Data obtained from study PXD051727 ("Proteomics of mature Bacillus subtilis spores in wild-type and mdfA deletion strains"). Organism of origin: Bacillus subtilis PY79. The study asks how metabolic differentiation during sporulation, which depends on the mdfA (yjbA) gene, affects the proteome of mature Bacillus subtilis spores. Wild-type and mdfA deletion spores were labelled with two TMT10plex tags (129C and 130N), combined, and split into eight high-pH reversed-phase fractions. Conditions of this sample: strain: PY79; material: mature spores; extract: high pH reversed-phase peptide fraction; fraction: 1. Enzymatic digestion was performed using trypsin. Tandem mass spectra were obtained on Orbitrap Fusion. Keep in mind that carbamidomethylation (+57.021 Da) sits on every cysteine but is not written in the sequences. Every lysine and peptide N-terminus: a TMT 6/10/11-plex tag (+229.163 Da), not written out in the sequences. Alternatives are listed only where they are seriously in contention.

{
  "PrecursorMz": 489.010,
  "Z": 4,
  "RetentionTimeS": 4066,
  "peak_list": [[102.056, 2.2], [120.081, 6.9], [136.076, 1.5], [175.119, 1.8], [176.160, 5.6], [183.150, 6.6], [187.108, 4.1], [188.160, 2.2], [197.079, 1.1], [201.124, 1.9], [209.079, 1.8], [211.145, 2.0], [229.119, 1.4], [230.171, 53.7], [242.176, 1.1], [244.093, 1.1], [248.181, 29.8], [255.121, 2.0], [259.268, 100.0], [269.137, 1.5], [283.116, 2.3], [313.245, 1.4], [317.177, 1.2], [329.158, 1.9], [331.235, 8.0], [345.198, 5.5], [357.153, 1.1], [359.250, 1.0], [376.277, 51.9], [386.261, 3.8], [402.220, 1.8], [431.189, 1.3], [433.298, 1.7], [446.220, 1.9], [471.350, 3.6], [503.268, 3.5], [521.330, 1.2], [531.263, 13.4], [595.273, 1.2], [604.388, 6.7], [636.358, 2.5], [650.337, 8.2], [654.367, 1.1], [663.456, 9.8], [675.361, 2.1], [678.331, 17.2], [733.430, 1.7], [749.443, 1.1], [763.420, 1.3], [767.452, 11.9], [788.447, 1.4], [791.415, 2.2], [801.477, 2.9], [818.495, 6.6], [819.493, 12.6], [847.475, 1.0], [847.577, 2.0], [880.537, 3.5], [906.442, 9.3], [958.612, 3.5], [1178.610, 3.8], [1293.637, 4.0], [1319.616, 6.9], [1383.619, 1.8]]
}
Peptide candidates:
  N[Deamidated]GEFIDVTNEDLK (confidence 0.99)
Mods: deamidation on N1 | Chemical formula: C80[13C]8H139N17[15N]2O30 | Explained intensity: 42% | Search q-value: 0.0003 | From protein: Alkyl hydroperoxide reductase C (ahpC, P80239) | Taxon: Bacillus subtilis | Residues the ladder does not order: V7-T8, D11-L12
What each peak is:
- y1, 376.277
- y3, 604.388
- y4, 733.430
- y5, 847.475
- b1, 345.198
- b2, 402.220
- b3, 531.263
- b4, 678.331
- b5, 791.415
- b6, 906.442
- y1-17, 359.250
- y2-18, 471.350
- a3, 503.268
- a4, 650.337
- a5, 763.420
- imm E, 102.056
- imm F, 120.081
- intact tag, 230.171